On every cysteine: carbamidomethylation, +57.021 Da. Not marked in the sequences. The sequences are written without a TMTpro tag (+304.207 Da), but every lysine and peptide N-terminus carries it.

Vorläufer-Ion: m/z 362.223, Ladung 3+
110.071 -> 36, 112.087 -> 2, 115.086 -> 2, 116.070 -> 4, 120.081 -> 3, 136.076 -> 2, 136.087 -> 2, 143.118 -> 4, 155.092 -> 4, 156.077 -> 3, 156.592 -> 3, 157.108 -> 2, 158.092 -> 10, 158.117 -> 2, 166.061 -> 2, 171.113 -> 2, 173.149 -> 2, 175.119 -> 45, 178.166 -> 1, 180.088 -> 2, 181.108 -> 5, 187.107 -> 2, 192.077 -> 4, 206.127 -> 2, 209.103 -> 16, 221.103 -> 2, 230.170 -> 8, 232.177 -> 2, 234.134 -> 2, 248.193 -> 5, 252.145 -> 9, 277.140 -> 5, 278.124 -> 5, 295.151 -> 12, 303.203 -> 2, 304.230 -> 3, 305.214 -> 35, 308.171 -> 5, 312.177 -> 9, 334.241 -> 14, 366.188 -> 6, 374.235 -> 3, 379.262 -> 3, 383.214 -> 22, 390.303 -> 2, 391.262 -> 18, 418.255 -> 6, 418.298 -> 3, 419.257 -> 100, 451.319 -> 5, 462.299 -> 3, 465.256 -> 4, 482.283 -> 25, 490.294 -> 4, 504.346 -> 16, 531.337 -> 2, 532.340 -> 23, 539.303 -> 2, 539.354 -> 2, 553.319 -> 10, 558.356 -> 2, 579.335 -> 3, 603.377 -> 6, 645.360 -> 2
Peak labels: y1 +R = 175.119, y2 +H = 312.177, y2++ = 156.592, y3 +A = 383.214, y4 +V = 482.283, y5 +A = 553.319, b1 +N = 419.257, b2 +I = 532.340, b3 +A = 603.377, y1-H2O = 157.108, y1-NH3 = 158.092, y2-NH3 = 295.151, y3-NH3 = 366.188, y4-NH3 = 465.256, a1 = 391.262, a2 = 504.346, internal-AV-CO = 143.118, internal-AV = 171.113, internal-AH-CO = 181.108, internal-AH = 209.103, internal-VAH = 308.171, imm. H = 110.071, imm. R-NH3 = 112.087, tag ion = 305.214
Rank 1: NIAVAHR [firm]
Modifications: only the fixed ones
Formula: C41[13C]7H82N14[15N]2O12
Calculated monoisotopic mass: 1083.6474 Da
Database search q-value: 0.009
Protein: MKI67 FHA domain-interacting nucleolar phosphoprotein (Nifk, Q91VE6)
Location: 197-203
Species: Mus musculus
Precursor neutral mass: 1083.647 Da
Residues the ladder does not order: none

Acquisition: The sample was sourced from Mus musculus. Conditions of this sample: material: chondrocytes; extract: total protein (unenriched); fraction: 04. Digest: trypsin. For these measurements the instrument was Orbitrap Fusion Lumos.